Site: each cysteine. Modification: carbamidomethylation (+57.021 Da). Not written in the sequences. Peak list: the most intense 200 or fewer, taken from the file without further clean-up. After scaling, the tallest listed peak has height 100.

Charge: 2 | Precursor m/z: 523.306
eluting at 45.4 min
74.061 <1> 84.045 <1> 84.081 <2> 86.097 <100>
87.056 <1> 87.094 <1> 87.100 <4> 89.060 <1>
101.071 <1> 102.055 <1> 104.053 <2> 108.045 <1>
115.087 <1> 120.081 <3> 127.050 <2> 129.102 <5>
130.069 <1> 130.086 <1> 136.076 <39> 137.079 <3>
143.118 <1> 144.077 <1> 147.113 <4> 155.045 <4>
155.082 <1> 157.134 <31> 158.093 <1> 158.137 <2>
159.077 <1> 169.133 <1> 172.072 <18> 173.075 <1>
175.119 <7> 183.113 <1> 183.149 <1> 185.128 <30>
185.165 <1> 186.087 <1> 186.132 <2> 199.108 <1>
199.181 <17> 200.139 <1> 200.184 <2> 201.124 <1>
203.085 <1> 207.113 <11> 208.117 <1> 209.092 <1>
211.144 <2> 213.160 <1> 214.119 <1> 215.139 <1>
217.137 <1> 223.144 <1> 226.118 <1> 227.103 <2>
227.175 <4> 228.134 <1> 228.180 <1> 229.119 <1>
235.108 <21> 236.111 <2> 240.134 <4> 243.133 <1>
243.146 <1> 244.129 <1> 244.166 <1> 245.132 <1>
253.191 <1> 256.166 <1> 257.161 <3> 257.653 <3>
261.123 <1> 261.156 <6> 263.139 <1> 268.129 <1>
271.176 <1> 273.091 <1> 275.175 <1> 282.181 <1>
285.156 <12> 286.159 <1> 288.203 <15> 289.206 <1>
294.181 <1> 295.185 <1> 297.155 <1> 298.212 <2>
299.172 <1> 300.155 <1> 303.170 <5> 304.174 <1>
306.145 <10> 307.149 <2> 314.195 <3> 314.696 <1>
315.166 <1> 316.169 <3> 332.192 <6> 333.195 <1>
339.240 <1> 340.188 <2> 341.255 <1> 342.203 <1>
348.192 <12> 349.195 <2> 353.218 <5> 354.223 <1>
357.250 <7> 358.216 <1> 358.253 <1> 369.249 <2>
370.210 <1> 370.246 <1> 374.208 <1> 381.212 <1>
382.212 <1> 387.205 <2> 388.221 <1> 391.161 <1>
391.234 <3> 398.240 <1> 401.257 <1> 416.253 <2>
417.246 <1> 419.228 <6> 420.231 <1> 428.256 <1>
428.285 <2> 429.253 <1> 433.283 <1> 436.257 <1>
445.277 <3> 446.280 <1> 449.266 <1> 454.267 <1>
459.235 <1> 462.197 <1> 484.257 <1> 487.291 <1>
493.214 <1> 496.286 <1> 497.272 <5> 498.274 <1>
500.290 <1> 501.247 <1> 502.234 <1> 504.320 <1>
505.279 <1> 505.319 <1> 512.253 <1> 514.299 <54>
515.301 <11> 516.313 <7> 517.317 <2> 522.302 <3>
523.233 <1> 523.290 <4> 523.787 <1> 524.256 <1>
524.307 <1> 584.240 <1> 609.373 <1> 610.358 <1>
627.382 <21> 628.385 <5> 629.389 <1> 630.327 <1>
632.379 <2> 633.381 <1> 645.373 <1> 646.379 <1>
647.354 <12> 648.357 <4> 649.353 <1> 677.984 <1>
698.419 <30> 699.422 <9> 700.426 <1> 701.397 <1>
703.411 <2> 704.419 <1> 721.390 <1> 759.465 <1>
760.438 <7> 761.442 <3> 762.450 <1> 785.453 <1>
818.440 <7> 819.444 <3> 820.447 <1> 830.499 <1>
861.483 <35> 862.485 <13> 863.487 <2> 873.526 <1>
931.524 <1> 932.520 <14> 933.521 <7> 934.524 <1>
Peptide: IAYALPELR
Certainty: moderate
Lower-ranked matches: LAYALPELR (very low)
These differ only by I and L, which have the same mass.
Neutral mass: 1044.597 Da
Interpreted peaks (best match):
86.097: immonium L/I
514.299: y4
136.076: immonium Y
861.483: y7
157.134: a2
185.128: b2
698.419: y6
627.382: y5
235.108: internal-AY
288.203: y2
932.520: y8
862.485: y7 isotope
348.192: b3
515.301: y4 isotope
207.113: internal-AY-CO
306.145: internal-AYA
699.422: y6 isotope
175.119: y1
933.521: y8 isotope
419.228: b4
628.385: y5 isotope
497.272: y4-NH3
87.100: immonium L/I isotope
314.195: y5 2+
137.079: immonium Y isotope
257.653: y4 2+
391.234: a4
211.144: internal-LP
186.132: b2 isotope
236.111: internal-AY isotope
863.487: y7 2nd isotope
158.137: a2 isotope
340.188: internal-LPE
349.195: b3 isotope
307.149: internal-AYA isotope
227.103: internal-PE
289.206: y2 isotope
934.524: y8 2nd isotope
420.231: b4 isotope
183.149: internal-LP-CO
498.274: y4-NH3 isotope
271.176: y2-NH3
314.696: y5 2+ isotope
629.389: y5 2nd isotope
700.426: y6 2nd isotope
84.045: immonium E-H2O
158.093: y1-NH3
417.246: y3
610.358: y5-NH3
208.117: internal-AY-CO isotope
282.181: internal-ALP
215.139: internal-EL-CO
209.092: internal-PE-H2O
102.055: immonium E
243.133: internal-EL
609.373: y5-H2O
496.286: y4-H2O
199.108: internal-PE-CO
Probable co-eluting peptide: LIDAGFAPLK (2+, m/z 522.81): y1 147.113, b2 227.175, b3 342.203, y3 357.250, y4 428.285, y6 632.379, y7 703.411, y8 818.440, y9 931.524

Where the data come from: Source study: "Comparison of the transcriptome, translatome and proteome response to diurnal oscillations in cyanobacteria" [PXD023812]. Taxon: Synechocystis sp. PCC 6803 substr. GT-I. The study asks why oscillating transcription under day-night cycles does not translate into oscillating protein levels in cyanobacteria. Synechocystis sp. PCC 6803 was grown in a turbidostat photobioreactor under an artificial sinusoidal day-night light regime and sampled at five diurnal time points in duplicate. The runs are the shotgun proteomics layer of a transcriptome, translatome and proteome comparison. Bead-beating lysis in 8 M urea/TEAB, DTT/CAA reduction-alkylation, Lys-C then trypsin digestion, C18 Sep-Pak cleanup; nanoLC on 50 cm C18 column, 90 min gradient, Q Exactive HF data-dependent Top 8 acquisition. Sample details: strain: PCC 6803 substrain GT-I; material: cells; medium: BG-11; setting: turbidostat photobioreactor, artificial day-night light regime, 7% CO2. The protease used was trypsin. The fragmentation method was HCD, and the measurements were made on Q Exactive HF.